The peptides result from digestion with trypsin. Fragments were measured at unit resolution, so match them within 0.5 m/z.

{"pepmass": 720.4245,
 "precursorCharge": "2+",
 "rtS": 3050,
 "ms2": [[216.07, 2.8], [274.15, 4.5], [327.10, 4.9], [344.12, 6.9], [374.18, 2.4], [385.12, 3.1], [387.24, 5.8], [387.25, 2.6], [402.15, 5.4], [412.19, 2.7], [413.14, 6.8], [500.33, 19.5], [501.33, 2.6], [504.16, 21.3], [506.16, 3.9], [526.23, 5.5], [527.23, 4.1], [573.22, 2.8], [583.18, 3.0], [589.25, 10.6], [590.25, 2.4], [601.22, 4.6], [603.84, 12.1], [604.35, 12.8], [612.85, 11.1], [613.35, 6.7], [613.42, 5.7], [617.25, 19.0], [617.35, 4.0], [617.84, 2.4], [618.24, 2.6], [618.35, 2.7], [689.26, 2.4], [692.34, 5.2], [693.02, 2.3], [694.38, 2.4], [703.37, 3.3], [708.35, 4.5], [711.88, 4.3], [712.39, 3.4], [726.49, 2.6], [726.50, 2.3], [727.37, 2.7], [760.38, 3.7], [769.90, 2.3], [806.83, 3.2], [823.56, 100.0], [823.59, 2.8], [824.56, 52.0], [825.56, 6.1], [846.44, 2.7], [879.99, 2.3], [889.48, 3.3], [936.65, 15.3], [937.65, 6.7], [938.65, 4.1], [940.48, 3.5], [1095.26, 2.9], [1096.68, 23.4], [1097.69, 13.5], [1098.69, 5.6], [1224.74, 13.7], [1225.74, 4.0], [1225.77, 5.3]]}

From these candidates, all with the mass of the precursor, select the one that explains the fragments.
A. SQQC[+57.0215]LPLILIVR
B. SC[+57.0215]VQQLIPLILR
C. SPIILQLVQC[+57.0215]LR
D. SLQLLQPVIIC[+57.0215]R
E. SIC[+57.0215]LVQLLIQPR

Chosen: A (SQQC[+57.0215]LPLILIVR).

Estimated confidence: near certain
Ions assigned: 274.15 is y2 | 387.24 is y3 | 500.33 is y4 | 613.35 is y5 | 726.49 is y6 | 823.56 is y7 | 936.65 is y8 | 1096.68 is y9 | 1224.74 is y10 | 612.85 is y10^2+ | 216.07 is b2 | 344.12 is b3 | 504.16 is b4 | 617.25 is b5 | 940.48 is b8 | 327.10 is b3-NH3 | 589.25 is a5 | 501.33 is y4 13C | 937.65 is y8 13C | 1097.69 is y9 13C | 1225.74 is y10 13C